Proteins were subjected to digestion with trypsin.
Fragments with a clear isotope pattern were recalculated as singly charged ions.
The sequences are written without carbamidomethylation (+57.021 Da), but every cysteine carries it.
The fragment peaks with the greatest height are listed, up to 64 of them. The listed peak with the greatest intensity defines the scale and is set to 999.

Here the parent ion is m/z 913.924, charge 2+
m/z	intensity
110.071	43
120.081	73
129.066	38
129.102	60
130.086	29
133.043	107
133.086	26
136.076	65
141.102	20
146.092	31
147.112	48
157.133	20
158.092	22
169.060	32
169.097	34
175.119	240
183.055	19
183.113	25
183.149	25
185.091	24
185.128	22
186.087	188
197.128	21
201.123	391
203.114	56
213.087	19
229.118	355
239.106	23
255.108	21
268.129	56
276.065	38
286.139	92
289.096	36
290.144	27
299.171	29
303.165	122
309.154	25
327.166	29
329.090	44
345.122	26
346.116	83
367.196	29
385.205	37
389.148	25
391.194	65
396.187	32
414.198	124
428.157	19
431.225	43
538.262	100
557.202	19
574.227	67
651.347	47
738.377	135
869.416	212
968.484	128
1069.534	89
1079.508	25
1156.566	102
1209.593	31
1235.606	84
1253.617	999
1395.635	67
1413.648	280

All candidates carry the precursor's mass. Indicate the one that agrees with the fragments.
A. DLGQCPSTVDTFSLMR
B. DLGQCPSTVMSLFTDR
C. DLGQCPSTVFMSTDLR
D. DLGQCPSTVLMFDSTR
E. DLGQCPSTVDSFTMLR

Option B. Matched b and y ions by option: 11 for A, 16 for B, 11 for C, 11 for D and 11 for E.

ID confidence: 99%
Annotated peaks:
imm. F 120.081
imm. C(cam) 133.043
y1-NH3 158.092
y1 175.119
internal PS 185.091
internal GQ 186.087
a2 201.123
b2 229.118
b3-H2O 268.129
b3 286.139
internal QC 289.096
y2 290.144
internal LGQ 299.171
internal CPS 345.122
internal GQC 346.116
internal PSTV 385.205
y3 391.194
b4-H2O 396.187
b4 414.198
y4 538.262
b5-NH3 557.202
b5 574.227
y5 651.347
y6 738.377
y7 869.416
y8 968.484
y9 1069.534
y10 1156.566
y11-H2O 1235.606
y11 1253.617
y12-H2O 1395.635
y12 1413.648